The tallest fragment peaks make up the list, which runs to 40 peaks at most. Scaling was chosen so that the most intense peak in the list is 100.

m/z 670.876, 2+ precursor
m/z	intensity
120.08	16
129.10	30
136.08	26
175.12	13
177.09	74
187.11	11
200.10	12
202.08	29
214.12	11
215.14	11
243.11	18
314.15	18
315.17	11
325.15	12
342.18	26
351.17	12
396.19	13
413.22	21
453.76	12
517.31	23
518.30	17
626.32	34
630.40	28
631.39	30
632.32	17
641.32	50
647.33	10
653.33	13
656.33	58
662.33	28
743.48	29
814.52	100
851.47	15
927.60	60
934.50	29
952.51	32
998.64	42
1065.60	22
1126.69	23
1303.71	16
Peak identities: 120.08 [Imm-F], 136.08 [Imm-Y], 177.09 [y2], 518.30 [b4], 631.39 [b5], 851.47 [b7], 934.50 [b8-H2O], 952.51 [b8], 1065.60 [b9]
Candidates, best first:
#1 FKELLGYTLVSA (very high, 99%)
Modifications: none
Calculated mass: 1339.7388 Da
Intensity explained: 25%
Bond coverage: 6 of 11
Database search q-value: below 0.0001
From protein: Vacuolar basic amino acid transporter VSB1 (VSB1, P53273)
Stretches of unproven order: F1-L4, G6-Y7, S11-A12

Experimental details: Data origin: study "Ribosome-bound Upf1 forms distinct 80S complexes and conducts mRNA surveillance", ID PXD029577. The biological source of the sample is Saccharomyces cerevisiae. Sample conditions: method: Orbitrap Fusion Lumos, C-terminal FLAG tag dataset. The proteins had been digested by trypsin.